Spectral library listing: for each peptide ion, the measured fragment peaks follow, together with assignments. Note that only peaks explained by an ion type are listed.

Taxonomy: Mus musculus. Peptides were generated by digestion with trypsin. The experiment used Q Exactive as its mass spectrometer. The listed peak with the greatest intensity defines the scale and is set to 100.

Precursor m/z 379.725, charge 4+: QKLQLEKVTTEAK
129.103:100 = y1-H2O
130.087:19 = y1-NH3
147.113:22 = y1
200.140:3 = y2-H2O
201.124:4 = y2-NH3
215.139:10 = int LE-CO
218.150:31 = y2
225.125:2 = int LE-H2O
231.098:4 = int TE
239.152:2 = b2-H2O
240.135:38 = b2-NH3
242.151:4 = int LQ
243.133:3 = int LE
329.184:13 = y3-H2O
347.193:7 = y3
353.218:16 = b3-NH3
370.242:11 = b3
388.730:4 = y7²⁺
444.247:8 = y8-H2O²⁺
448.242:14 = y4
481.276:9 = b4-NH3
509.793:3 = y9²⁺
549.287:22 = y5
565.308:4 = y10-NH3²⁺
594.361:3 = b5-NH3
648.356:14 = y6
776.458:3 = y7
Conf.: confident, 99%

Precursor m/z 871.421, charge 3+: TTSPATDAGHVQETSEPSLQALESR
185.093:40 = b2-H2O
203.103:9 = b2
256.129:4 = int SPA
262.151:15 = y2
272.125:22 = b3-H2O
391.193:12 = y3
426.235:7 = int PSLQ
500.777:25 = y9²⁺
504.279:10 = y4
575.316:20 = y5
703.375:22 = y6
816.457:11 = y7
903.486:20 = y8
939.419:7 = b10
1000.543:100 = y9
1078.031:4 = y20²⁺
1129.584:11 = y10
1153.546:7 = y22-NH3²⁺
1162.066:22 = y22²⁺
1162.565:43 = y22²⁺ iso1
1196.570:7 = y23-H2O²⁺
1205.583:15 = y23²⁺
1216.624:17 = y11
1317.655:11 = y12
1446.696:7 = y13
1557.731:4 = y14-NH3
1574.770:12 = y14
1673.819:8 = y15
Conf.: confident, 99%

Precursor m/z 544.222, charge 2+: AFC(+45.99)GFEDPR
84.045:4 = immonium E-H2O
102.056:3 = immonium E
120.081:72 = immonium F
175.119:14 = y1
191.118:51 = a2
207.026:1 = int C(+45.99)G
219.113:14 = b2
255.146:7 = y2-NH3
272.172:100 = y2
663.313:3 = y5
720.332:8 = y6
869.332:13 = y7
Conf.: confident, 99%